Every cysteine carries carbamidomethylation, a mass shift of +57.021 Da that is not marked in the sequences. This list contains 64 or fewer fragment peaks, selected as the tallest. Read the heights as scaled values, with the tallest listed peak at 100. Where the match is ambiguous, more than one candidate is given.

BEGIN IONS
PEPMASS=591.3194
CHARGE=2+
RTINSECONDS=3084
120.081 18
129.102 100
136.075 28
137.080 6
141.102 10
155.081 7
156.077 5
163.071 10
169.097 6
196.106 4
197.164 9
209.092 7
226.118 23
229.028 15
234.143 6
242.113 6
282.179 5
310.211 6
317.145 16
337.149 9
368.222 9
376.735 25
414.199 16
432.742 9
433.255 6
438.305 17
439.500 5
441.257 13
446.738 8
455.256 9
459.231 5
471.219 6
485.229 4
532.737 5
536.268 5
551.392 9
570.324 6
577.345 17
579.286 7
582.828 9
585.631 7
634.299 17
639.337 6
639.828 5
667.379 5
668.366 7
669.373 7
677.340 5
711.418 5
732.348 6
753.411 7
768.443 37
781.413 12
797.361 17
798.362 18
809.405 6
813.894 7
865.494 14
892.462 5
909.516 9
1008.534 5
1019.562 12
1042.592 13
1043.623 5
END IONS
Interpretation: KPLVLCGPPGSG
Confidence in the match: secure, 99%
Modifications: only the fixed ones
Formula: C52H88N14O15S
Calculated monoisotopic mass: 1180.6274 Da
Error: -2.7 ppm
Intensity explained: 22%
Cleavages seen: 6 of 11
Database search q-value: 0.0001
Protein's organism: Homo sapiens
Order not fixed by the main ion series: K1-V4, P9-G10, S11-G12
Peak assignments: y2+ = 163.071 | y4+ = 317.145 | y5+ = 414.199 | y6+ = 471.219 | b4+ = 438.305 | b5+ = 551.392 | b6+ = 711.418 | b7+ = 768.443 | b8+ = 865.494 | b8++ = 433.255 | b10+ = 1019.562 | int PGS = 242.113 | int PLV = 310.211

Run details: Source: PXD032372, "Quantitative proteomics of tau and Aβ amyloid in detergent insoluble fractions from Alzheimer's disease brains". Taxonomy: Homo sapiens. Sample conditions: material: frontal cortex; clinical group: Alzheimer's disease. The proteins underwent Lys-N digestion. Fragmentation: HCD; instrument: Orbitrap Eclipse.